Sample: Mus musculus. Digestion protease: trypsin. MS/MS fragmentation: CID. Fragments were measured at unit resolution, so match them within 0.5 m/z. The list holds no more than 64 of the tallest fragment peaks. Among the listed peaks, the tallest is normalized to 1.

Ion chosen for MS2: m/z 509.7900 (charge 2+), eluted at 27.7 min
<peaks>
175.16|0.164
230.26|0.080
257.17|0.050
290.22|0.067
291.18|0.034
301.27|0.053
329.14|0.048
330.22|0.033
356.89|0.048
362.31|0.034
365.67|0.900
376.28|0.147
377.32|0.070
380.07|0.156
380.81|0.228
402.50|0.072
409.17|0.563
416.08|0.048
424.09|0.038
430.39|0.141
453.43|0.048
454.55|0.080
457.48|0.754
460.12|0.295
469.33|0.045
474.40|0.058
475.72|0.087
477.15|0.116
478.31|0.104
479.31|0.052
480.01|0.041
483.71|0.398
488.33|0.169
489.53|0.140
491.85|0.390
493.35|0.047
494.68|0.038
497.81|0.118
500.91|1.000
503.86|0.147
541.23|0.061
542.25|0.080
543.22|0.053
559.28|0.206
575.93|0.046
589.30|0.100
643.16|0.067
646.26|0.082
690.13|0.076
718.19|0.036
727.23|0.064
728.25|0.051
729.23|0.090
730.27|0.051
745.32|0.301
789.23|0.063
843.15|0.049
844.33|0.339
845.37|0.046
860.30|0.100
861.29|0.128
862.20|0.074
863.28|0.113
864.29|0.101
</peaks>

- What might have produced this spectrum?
  (+229.16)-AEESVVR
Est. probability: 95%
Also possible: nothing close

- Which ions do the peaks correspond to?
  500.91 [precursor-18^2], 844.33 [b6], 745.32 [b5], 460.12 [y4], 559.28 [b3], 175.16 [y1], 430.39 [b2], 589.30 [y5], 646.26 [b4], 727.23 [b5-18], 541.23 [b3-18], 301.27 [b1], 257.17 [y2-17], 845.37 [b6 13C], 718.19 [y6]

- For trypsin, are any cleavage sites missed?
  It has none.

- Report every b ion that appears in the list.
  b1, b2, b3, b4, b5 and b6.

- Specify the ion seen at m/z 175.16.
  m/z 175.16 is assigned as y1, that is, the last residue (R), charge 1+.